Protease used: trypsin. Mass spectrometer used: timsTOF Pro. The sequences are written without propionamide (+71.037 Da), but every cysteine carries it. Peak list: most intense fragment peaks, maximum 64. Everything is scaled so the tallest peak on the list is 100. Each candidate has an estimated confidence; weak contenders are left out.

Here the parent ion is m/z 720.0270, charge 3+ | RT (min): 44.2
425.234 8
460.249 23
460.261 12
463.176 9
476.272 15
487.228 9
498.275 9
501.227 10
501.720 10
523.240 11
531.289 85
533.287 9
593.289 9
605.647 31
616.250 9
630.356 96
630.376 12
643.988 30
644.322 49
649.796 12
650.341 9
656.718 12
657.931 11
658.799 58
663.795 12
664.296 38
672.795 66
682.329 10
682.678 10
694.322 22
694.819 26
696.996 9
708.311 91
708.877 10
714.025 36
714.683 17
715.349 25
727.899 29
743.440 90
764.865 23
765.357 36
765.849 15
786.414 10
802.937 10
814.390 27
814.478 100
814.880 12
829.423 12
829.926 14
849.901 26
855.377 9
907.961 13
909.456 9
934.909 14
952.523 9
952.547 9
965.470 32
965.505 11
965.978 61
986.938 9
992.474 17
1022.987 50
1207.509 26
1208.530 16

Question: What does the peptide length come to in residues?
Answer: It contains 20 residues.

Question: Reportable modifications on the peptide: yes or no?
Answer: No, there is none to report.

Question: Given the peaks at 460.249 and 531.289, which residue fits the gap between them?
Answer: The gap is 71.040, which matches alanine (A), residue mass 71.037.

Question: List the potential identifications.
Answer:
#1 IDDGTSDRPYSHALVAGIDR, 0.99

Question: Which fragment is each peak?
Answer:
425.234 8 none
460.249 23 y4
460.261 12 none
463.176 9 none
476.272 15 y9 2+
487.228 9 none
498.275 9 none
501.227 10 none
501.720 10 none
523.240 11 none
531.289 85 y5
533.287 9 none
593.289 9 none
605.647 31 y17 3+
616.250 9 none
630.356 96 y6
630.376 12 none
643.988 30 y18 3+
644.322 49 y18 3+ iso1
649.796 12 none
650.341 9 none
656.718 12 none
657.931 11 none
658.799 58 none
663.795 12 b12-H2O 2+
664.296 38 none
672.795 66 b12 2+
682.329 10 y19 3+
682.678 10 none
694.322 22 none
694.819 26 none
696.996 9 none
708.311 91 b13 2+
708.877 10 none
714.025 36 p-H2O 3+
714.683 17 none
715.349 25 none
727.899 29 y13 2+
743.440 90 y7
764.865 23 none
765.357 36 none
765.849 15 none
786.414 10 none
802.937 10 none
814.390 27 b15 2+
814.478 100 y8
814.880 12 none
829.423 12 none
829.926 14 none
849.901 26 b16 2+
855.377 9 none
907.961 13 y17 2+
909.456 9 none
934.909 14 none
952.523 9 none
952.547 9 none
965.470 32 y18 2+
965.505 11 none
965.978 61 y18 2+ iso1
986.938 9 none
992.474 17 b19 2+
1022.987 50 y19 2+
1207.509 26 none
1208.530 16 none